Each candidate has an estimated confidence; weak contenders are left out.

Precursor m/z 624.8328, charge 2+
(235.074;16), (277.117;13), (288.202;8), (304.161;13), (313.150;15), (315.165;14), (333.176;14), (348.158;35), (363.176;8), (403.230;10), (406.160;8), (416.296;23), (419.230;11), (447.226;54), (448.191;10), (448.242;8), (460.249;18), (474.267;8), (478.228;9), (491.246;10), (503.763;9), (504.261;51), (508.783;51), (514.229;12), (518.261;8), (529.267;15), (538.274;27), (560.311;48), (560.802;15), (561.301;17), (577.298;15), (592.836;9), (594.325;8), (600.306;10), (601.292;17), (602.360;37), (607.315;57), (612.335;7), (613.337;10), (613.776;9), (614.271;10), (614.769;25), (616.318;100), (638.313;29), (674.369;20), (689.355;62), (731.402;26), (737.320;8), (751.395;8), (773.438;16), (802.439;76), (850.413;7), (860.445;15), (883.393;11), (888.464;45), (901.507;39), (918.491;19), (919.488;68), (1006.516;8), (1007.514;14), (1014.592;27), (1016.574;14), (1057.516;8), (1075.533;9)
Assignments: 304.16 -> y2 +ER; 403.23 -> y3 +V; 689.36 -> y6 +ANT; 802.44 -> y7 +L; 901.51 -> y8 +V; 1014.59 -> y9 +I; 235.07 -> b2 +SM(ox); 348.16 -> b3 +I; 447.23 -> b4 +V; 560.31 -> b5 +L; 600.31 -> y5-H2O; 601.29 -> y5-NH3; 613.34 -> b6-H2O; 1057.52 -> b10-NH3; 419.23 -> a4; 592.84 -> parent-CH4SO++; 616.32 -> parent-NH3++; 315.17 -> internal NTV
Suggested sequence: SM(ox)IVLANTVER
Certainty: 0.99
Other contenders: none found
Molecular formula: C52H93N15O18S; Backbone bonds with an ion: 6 of 10; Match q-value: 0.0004; Measured neutral mass: 1247.651 Da

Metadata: Proteolysis: trypsin. Mass spectrometer: LTQ Orbitrap Velos. Fragmentation method: CID.